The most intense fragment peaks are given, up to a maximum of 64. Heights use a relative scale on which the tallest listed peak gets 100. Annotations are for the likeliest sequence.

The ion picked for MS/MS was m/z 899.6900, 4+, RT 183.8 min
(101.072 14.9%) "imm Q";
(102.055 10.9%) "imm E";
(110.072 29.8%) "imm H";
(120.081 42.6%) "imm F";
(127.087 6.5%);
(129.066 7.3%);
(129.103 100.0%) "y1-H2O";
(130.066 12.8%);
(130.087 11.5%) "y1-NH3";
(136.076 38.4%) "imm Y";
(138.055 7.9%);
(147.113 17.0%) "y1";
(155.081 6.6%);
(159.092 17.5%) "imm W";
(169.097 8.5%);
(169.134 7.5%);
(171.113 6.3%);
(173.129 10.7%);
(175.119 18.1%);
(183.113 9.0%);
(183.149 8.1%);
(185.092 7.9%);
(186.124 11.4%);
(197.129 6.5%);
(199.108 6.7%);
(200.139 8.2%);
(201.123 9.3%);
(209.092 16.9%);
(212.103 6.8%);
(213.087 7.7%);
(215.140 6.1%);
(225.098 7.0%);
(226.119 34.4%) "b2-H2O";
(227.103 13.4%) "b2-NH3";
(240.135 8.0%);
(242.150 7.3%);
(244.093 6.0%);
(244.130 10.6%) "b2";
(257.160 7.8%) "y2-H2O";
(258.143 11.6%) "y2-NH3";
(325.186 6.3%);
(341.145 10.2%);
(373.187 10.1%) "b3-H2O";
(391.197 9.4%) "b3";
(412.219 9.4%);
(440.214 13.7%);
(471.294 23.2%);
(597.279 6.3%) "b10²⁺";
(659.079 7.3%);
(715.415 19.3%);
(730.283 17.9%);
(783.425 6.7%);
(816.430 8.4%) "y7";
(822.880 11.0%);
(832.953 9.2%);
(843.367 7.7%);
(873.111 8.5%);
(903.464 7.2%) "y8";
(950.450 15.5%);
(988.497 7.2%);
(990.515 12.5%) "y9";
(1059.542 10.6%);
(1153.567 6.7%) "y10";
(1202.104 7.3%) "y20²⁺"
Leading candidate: DKFESSFSHKPSLFN(+0.98)KFWQTYSSAEEVLQK
How sure: 50%
Also possible: DKFESSFSHKPSLFNKFWQ(+0.98)TYSSAEEVLQK (35%)
The doubt is over which residue is modified.

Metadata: Species of origin: Homo sapiens. Experimental condition: material: primary fibroblasts; treatment: untreated control; extract: cytoplasmic fraction; method: LC-MS/MS data-dependent, Q Exactive, label-free. Proteolysis: trypsin. Fragmentation used: HCD.